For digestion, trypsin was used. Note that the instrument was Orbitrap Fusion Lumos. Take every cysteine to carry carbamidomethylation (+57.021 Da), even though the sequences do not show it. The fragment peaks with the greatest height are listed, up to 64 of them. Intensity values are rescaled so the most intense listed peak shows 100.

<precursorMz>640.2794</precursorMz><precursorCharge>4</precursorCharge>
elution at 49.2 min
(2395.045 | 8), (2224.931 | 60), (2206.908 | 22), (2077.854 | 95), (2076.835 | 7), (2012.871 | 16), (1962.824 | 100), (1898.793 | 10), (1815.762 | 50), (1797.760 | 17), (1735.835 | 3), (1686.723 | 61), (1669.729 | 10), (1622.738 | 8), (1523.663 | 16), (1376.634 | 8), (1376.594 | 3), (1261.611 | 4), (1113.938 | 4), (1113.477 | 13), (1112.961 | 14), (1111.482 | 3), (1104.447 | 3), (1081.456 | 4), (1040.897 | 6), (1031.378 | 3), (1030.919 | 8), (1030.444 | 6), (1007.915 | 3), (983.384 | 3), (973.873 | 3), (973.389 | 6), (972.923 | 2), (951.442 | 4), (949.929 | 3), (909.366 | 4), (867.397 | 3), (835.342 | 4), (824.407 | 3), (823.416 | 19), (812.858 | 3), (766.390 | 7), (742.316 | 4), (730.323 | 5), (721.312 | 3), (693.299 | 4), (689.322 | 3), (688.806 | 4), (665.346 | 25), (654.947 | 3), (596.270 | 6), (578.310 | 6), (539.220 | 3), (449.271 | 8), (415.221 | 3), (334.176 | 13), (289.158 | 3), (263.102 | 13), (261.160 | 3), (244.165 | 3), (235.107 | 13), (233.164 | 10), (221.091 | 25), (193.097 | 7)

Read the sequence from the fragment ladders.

The precursor is at m/z 640.2794, its charge is 4+, and its neutral mass is 2557.088 Da.

y fragments, read from the C-terminus, starting with one water and one proton (19.018):
y ion 449.271: +430.253 = a gap of unknown composition
y ion 578.310: +129.039 = E
y ion 665.346: +87.036 = S
y ion 766.390: +101.044 = T
y ion 823.416: +57.026 = G
y ion 1376.634: +553.218 = a gap of unknown composition
y ion 1523.663: +147.029 = M(+15.99)
y ion 1686.723: +163.060 = Y
y ion 1815.762: +129.039 = E
y ion 1962.824: +147.062 = F
y ion 2077.854: +115.030 = D
y ion 2224.931: +147.077 = F
y ion 2395.045: +170.114 = possibly A + V, or G + L/I
Final y -> MH+: 163.05 = Y

b series, read from the N-terminus, starting from a proton (1.007):
b2 221.091: +220.084 = possibly G + Y
b3 334.176: +113.085 = L/I
b5 596.270: +262.094 = possibly D + F, or M + M

Between the cleavages of b 221.091 and y 2395.045, by the precursor mass: 57.03 = G

These steps get as far as YGLFDFEYM[Oxidation][553.218]GTSE[430.253], leaving the gaps open. I and L are not distinguished.

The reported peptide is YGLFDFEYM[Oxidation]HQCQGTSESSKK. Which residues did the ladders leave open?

HQC[Carbamidomethyl]Q accounts for the 553.218 gap (calc. 553.207).
SSKK accounts for the 430.253 gap (calc. 430.254).
The peptide's calculated mass is 2557.089 Da.

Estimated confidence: confident
Matched peaks:
* 1962.824 = y16
* 2077.854 = y17
* 1686.723 = y14
* 2224.931 = y18
* 1815.762 = y15
* 221.091 = b2
* 665.346 = y6
* 2206.908 = y18-18
* 823.416 = y8
* 1797.760 = y15-18
* 1523.663 = y13
* 1112.961 = y18(2+)
* 235.107 = int. FD-28
* 263.102 = int. FD
* 334.176 = b3
* 233.164 = int. LF-28
* 1376.634 = y12
* 2395.045 = y20
* 1030.919 = y17-17(2+)
* 449.271 = y4
* 766.390 = y7
* 193.097 = a2
* 578.310 = y5
* 973.389 = y16-17(2+)
* 596.270 = b5
* 1030.444 = y17-18(2+)
* 693.299 = y17(3+)
* 835.342 = y14-17(2+)
* 742.316 = y18(3+)
* 688.806 = y12(2+)
* 261.160 = int. LF
* 1104.447 = y18-17(2+)
* 654.947 = y16(3+)
* 972.923 = y16-18(2+)